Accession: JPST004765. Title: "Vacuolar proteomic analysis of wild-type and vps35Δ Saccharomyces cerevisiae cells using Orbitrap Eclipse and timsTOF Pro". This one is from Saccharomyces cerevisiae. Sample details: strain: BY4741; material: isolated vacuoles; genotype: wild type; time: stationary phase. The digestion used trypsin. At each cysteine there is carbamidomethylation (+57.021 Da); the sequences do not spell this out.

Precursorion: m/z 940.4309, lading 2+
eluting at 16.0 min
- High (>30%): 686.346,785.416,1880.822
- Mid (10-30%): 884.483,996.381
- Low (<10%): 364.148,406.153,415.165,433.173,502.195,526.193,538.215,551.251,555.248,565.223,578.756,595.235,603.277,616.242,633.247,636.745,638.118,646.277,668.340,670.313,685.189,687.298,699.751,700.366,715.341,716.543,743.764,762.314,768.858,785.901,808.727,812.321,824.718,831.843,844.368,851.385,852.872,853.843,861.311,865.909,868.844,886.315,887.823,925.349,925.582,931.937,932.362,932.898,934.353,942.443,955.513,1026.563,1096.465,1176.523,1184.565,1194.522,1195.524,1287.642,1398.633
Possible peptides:
1. DFTSSGGSDAAVVPEDIGR (0.99)
Modified residues: none | Protein match: Peroxisome assembly protein 22 (PEX22, P39718) | Position in protein: 142-160 | Taxon: Saccharomyces cerevisiae | Observed mass: 1878.847 Da | Residues the ladder does not order: D1-T3, G7-D9, P14-R19
Marked peaks:
686.346 y6
785.416 y7
884.483 y8
955.513 y9
1026.563 y10
715.341 y15 2+
364.148 b3
538.215 b5
595.235 b6
925.349 b10
996.381 b11
1194.522 b13
668.340 y6-H2O
433.173 b4-H2O
1176.523 b13-H2O
931.937 precursor-NH3 2+
1195.524 b13 isotope